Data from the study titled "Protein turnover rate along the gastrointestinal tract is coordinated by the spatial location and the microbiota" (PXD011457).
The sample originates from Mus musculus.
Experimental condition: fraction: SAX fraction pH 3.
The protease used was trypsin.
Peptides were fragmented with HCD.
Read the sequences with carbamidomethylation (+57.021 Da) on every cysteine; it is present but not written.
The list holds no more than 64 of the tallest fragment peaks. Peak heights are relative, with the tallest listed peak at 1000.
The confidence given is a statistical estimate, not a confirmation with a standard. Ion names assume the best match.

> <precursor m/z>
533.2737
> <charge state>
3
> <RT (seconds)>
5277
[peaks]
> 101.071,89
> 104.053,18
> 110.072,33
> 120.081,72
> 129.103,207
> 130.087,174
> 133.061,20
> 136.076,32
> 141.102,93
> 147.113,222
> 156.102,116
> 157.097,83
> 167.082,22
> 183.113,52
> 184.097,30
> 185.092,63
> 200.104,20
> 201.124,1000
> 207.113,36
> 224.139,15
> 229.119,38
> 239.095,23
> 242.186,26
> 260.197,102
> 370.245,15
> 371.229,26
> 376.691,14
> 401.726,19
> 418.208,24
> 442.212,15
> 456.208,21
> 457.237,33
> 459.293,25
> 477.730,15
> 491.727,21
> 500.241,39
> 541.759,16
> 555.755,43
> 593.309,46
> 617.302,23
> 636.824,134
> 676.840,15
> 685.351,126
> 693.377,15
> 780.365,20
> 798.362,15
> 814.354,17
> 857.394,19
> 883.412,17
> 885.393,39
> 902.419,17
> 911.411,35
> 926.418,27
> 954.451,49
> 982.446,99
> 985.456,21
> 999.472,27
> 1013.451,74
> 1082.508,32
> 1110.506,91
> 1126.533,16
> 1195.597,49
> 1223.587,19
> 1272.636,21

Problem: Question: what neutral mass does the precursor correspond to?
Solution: First m/z − 1.00728, then × 3: 1596.799 Da.

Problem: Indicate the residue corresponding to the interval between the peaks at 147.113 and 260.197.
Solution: The residue mass of leucine or isoleucine (L/I) is 113.084, which matches the gap of 113.084.

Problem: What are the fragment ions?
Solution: 147.113 [y1]; 260.197 [y2]; 459.293 [y4]; 593.309 [y9²⁺]; 1272.636 [y10]; 636.824 [y10²⁺]; 685.351 [y11²⁺]; 457.237 [y11³⁺]; 229.119 [b2]; 129.103 [y1-H2O]; 130.087 [y1-NH3]; 242.186 [y2-H2O]; 370.245 [y3-H2O]; 371.229 [y3-NH3]; 676.840 [y11-NH3²⁺]; 201.124 [a2]; 157.097 [int. PS-CO]; 167.082 [int. PS-H2O]; 185.092 [int. PS]; 200.104 [int. AQ]; 617.302 [int. PSFER]; 780.365 [int. PSFERY]; 101.071 [Q immonium]; 104.053 [M immonium]; 120.081 [F immonium]; 136.076 [Y immonium]

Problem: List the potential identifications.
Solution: DIPSFERYMAQLK [99%]